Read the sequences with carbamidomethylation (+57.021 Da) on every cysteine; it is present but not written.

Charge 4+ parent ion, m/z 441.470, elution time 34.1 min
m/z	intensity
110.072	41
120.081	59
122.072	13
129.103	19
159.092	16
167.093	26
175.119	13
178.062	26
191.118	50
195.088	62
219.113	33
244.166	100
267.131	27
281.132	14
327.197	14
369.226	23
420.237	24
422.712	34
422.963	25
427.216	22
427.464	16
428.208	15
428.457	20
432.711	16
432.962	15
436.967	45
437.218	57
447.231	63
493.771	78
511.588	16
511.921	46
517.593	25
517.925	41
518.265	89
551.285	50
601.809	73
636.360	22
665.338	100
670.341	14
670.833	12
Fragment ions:
H immonium: 110.072
F immonium: 120.081
W immonium: 159.092
a2: 167.093
y1: 175.119
b2: 195.088
b5++: 281.132
y6++: 327.197
y3: 369.226
y7++: 420.237
y14++++: 427.216
y14++++ iso1: 427.464
prec-H2O++++: 436.967
prec-NH3++++: 437.218
y11+++: 447.231
y8++: 493.771
y9++: 551.285
y10++: 601.809
y6-NH3: 636.360
y11++: 670.341
Ranked matches:
* GHQTHTDFWGARPPR	99%
PTMs: none
Molecular formula: C78H111N27O21
Calculated mass: 1761.8448 Da
From protein: E3 ubiquitin-protein ligase RNF115 (RNF115, Q9Y4L5)
Organism: Homo sapiens
Order taken from the database: Q3-T4, G10-R12

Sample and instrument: The sample was taken from Homo sapiens. Enzymatic digestion was performed using trypsin. Fragmented by HCD.